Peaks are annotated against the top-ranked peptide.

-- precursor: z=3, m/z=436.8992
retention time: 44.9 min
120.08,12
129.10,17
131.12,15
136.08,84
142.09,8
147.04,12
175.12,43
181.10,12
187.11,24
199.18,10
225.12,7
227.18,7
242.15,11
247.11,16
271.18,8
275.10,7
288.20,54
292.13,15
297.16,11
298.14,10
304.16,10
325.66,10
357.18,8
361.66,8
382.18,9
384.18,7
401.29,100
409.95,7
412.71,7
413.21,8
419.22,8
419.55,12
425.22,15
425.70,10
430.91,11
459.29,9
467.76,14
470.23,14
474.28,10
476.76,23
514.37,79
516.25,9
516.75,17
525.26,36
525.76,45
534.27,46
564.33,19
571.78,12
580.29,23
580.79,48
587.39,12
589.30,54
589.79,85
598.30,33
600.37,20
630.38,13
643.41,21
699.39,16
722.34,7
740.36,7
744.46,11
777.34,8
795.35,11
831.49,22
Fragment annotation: 129.10 is y1-H2O, 225.12 is b2-NH3, 242.15 is b2, 357.18 is b3, 425.70 is b7^2, 459.29 is y4, 467.76 is y8-H2O^2, 476.76 is y8^2, 525.76 is y9-NH3^2, 534.27 is y9^2, 587.39 is y5, 589.30 is y10-H2O^2, 589.79 is y10-NH3^2, 598.30 is y10^2, 740.36 is y6
Likeliest peptide: LQDLVDKLQAK and a calcium ion in place of two protons (+37.947 Da), position not fixed by the fragments
Confidence in the match: high
Measured neutral mass: 1307.676 Da

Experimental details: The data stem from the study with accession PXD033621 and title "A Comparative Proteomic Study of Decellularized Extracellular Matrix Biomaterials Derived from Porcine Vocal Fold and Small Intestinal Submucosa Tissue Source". Species of origin: Sus scrofa. Experimental condition: material: vocal fold; treatment: native (not decellularized). Proteolysis was carried out with trypsin. Acquisition was done on Orbitrap Fusion.